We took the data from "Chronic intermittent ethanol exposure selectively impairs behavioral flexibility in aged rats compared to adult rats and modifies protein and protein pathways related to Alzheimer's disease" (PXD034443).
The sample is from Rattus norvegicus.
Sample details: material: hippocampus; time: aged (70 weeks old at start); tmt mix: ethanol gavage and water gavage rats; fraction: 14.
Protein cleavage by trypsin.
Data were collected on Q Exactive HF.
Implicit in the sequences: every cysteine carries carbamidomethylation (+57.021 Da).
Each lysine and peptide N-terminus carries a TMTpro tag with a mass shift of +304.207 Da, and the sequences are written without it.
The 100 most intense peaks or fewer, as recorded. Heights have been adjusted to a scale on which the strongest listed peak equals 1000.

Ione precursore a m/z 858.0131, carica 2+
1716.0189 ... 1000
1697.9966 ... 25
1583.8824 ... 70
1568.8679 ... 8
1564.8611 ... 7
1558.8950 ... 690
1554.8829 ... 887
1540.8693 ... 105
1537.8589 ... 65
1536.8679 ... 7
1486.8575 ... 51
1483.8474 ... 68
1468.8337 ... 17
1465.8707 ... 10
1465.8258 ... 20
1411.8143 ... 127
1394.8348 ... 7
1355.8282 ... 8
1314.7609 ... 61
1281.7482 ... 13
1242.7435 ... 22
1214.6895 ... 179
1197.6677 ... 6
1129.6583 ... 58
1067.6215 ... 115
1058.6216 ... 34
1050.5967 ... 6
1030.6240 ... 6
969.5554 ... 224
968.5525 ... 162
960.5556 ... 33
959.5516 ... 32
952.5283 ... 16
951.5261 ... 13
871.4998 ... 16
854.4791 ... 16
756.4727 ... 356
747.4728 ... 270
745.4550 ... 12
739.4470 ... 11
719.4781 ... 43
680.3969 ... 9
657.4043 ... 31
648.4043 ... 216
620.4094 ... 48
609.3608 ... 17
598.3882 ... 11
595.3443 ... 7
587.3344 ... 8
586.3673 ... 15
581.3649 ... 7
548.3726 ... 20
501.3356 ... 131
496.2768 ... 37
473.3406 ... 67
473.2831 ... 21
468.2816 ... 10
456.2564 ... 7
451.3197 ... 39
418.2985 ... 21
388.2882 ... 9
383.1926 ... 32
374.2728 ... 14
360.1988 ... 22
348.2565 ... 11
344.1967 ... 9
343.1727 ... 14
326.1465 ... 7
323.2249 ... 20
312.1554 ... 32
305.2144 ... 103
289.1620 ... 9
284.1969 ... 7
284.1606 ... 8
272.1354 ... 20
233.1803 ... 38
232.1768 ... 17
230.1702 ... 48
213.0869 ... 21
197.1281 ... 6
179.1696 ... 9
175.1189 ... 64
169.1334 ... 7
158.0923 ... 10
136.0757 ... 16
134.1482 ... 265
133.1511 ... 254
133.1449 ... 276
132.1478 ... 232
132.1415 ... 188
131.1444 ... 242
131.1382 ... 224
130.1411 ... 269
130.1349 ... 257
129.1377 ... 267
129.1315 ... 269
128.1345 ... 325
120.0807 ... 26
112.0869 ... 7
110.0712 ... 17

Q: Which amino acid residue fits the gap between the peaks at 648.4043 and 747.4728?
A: Spacing 99.0685 -> valine (V), residue mass 99.0684.

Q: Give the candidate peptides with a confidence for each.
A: PVFVPDVALIANR, secure

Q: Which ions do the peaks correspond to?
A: immonium R-NH3 at 112.0869, immonium F at 120.0807, reporter ion at 128.1345, reporter ion at 129.1315, reporter ion at 129.1377, reporter ion at 130.1349, reporter ion at 130.1411, reporter ion at 131.1382, reporter ion at 131.1444, reporter ion at 132.1415, reporter ion at 132.1478, reporter ion at 133.1449, reporter ion at 133.1511, reporter ion at 134.1482, y1-NH3 at 158.0923, y1 at 175.1189, y2-NH3 at 272.1354, int. VAL at 284.1969, y2 at 289.1620, cleaved tag at 305.2144, int. VPD at 312.1554, y3-NH3 at 343.1727, int. FVP at 344.1967, y3 at 360.1988, a1 at 374.2728, int. PDVA at 383.1926, y4-NH3 at 456.2564, y4 at 473.2831, a2 at 473.3406, int. PDVAL at 496.2768, b2 at 501.3356, y5 at 586.3673, int. PDVALI at 609.3608, a3 at 620.4094, b3 at 648.4043, y6 at 657.4043, a4 at 719.4781, y7-NH3 at 739.4470, b4 at 747.4728, y7 at 756.4727, y8-NH3 at 854.4791, y8 at 871.4998, y9-NH3 at 951.5261, b6 at 959.5516, b6 isotope at 960.5556, y9 at 968.5525, a7 at 1030.6240, y10-NH3 at 1050.5967, b7 at 1058.6216, y10 at 1067.6215, b8 at 1129.6583, y11-NH3 at 1197.6677, y11 at 1214.6895, b9 at 1242.7435, b10 at 1355.8282

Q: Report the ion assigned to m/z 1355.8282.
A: At m/z 1355.8282 the ion is b10, which denotes the first 10 residues (PVFVPDVALI), charge 1+.

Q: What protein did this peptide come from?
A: Protein O-linked-mannose beta-1,4-N-acetylglucosaminyltransferase 2 (Pomgnt2, Q5NDF0), residues 146 to 158.